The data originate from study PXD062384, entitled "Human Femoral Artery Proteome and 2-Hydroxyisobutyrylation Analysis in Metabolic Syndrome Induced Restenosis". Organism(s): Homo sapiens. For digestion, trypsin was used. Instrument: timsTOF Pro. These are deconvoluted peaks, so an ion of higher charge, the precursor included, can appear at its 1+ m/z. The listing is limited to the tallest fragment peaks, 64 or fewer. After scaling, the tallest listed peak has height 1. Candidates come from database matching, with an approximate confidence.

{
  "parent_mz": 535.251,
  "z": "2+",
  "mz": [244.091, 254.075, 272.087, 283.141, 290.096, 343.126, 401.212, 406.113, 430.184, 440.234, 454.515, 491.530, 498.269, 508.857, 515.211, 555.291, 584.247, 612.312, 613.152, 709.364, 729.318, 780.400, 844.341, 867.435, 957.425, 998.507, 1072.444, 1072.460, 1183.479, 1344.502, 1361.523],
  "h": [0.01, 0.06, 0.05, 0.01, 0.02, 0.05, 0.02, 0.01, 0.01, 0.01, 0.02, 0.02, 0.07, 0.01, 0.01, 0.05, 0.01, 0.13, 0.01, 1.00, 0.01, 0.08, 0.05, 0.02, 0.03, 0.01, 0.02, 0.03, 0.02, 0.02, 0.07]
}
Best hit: DSSAPGGPPER (firm, 99%)
Formula: C43H68N14O18
Cleavages seen: 7 of 10
Protein match: Endoplasmic reticulum junction formation protein lunapark (LNPK, Q9C0E8)
Species: Homo sapiens
Precursor neutral mass: 1068.487 Da
Order not fixed by the main ion series: D1-S2, P9-R11
Annotation:
272.087 b(3)-H2O
283.141 int APGG
290.096 b(3)
343.126 b(4)-H2O
401.212 y(3)
498.269 y(4)
515.211 b(6)
555.291 y(5)
612.312 y(6)
709.364 y(7)
780.400 y(8)
867.435 y(9)